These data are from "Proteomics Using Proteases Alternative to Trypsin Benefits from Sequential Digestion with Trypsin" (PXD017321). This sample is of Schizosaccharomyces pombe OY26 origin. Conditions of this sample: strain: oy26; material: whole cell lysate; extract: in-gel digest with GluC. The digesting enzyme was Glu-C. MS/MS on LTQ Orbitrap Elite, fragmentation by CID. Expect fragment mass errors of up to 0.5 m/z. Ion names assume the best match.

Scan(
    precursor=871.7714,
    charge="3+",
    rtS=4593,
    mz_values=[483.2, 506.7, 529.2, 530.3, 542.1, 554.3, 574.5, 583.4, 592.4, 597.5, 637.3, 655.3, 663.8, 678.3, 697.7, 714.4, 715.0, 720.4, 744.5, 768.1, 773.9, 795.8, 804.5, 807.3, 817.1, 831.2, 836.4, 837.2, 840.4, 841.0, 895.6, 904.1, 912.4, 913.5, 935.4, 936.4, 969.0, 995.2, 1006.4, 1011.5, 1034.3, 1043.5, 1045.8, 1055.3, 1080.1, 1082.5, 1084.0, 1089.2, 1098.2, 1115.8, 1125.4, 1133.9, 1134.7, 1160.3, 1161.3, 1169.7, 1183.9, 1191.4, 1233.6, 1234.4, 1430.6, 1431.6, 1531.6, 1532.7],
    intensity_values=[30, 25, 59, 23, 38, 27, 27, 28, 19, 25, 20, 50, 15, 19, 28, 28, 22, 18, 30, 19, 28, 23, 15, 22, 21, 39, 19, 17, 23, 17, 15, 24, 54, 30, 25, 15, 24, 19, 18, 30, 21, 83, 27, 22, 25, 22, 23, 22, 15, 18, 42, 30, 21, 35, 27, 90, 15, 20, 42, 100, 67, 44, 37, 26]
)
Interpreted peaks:
y17	1430.6
b5	529.2
b10	912.4
y17 iso1	1431.6
b29^2	1233.6
b12^2	542.1
y18	1531.6
b11	1011.5
b10 iso1	913.5
y18 iso1	1532.7
y10	935.4
b22^2	904.1
b5 iso1	530.3
b20^2	840.4
y8	807.3
b12	1082.5
y14	1191.4
y7	678.3
b13^2	592.4
y11	1006.4
b26^2	1098.2
y10 iso1	936.4
b19^2	804.5
Possible identities:
  KLSTVPSAGAVATPAAGGAAGAEATSAAEE (99%)
PTMs: none
Molecular formula: C109H181N31O43
Mass error: -0.2 ppm
Explained intensity: 36%
Protein's organism: Schizosaccharomyces pombe
Residues the ladder does not order: K1-V5, P6-A10, P14-A16, G17-A19, G21-A22, A24-S26, A27-E29